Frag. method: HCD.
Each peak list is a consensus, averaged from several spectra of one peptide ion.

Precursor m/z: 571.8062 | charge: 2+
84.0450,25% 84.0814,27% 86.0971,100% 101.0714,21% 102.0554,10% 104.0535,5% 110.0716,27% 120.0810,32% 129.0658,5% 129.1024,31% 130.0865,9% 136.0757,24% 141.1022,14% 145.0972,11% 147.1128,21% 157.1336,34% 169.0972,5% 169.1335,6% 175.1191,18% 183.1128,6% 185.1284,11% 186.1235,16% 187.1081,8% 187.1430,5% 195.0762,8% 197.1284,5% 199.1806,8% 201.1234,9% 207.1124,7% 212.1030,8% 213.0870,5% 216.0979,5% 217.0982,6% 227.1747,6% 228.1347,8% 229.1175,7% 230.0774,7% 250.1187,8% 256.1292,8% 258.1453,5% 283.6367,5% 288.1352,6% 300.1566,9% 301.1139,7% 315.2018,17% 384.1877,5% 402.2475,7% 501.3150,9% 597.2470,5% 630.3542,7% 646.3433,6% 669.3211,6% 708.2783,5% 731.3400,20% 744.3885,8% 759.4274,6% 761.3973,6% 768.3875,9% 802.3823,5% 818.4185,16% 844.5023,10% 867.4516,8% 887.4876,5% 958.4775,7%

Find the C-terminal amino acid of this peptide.
K, that is, lysine.

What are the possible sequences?
AIN[+0.9840]VSDQVPAK
Confidence: secure

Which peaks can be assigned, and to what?
imm. L/I at 86.10, a(2) at 157.13, y(1)-18 at 129.10, imm. K-17 at 84.08, imm. Q-17 at 84.05, y(1) at 147.11, imm. Q at 101.07, y(3) at 315.20, b(2) at 185.13, b(3) at 300.16, y(1)-17 at 130.09, y(2)-17 at 201.12, y(7) at 744.39, y(9) at 958.48

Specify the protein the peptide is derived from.
Bifunctional chorismate mutase/prephenate dehydratase (pheA, P0A9J8), residues 287 to 297.

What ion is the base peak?
The ion at m/z 86.0971 is imm. L/I, corresponding to the immonium ion of leucine or isoleucine.